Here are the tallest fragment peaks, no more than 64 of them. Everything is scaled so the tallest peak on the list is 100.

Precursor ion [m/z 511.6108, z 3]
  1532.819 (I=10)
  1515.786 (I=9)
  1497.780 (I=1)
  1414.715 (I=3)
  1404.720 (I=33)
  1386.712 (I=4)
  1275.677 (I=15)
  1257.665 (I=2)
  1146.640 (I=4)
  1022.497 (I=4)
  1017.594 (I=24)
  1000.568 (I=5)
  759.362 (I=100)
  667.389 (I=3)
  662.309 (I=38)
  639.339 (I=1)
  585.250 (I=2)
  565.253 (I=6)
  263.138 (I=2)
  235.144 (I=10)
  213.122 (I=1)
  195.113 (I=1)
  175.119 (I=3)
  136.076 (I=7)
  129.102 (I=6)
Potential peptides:
* KEEEPPRPAVAGPR (very likely, 90%)
Mass error: -0.1 ppm
Bond coverage: 6 of 13
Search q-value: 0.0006
Precursor neutral mass: 1531.811 Da
Order taken from the database: P5-R7, P8-P13
Explained peaks:
m/z 175.119: y1
m/z 667.389: y7
m/z 1000.568: y10-NH3
m/z 1017.594: y10
m/z 1146.640: y11
m/z 1257.665: y12-H2O
m/z 1275.677: y12
m/z 1386.712: y13-H2O
m/z 1404.720: y13
m/z 1532.819: parent

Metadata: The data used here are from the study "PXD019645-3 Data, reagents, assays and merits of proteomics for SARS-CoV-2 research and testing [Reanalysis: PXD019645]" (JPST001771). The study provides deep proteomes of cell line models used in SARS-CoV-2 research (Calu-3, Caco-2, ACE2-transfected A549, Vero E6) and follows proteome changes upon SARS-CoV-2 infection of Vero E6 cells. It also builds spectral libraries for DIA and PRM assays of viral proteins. Conditions of this sample: material: cells. The proteins were cleaved with trypsin. Spectra were acquired on Orbitrap Fusion Lumos.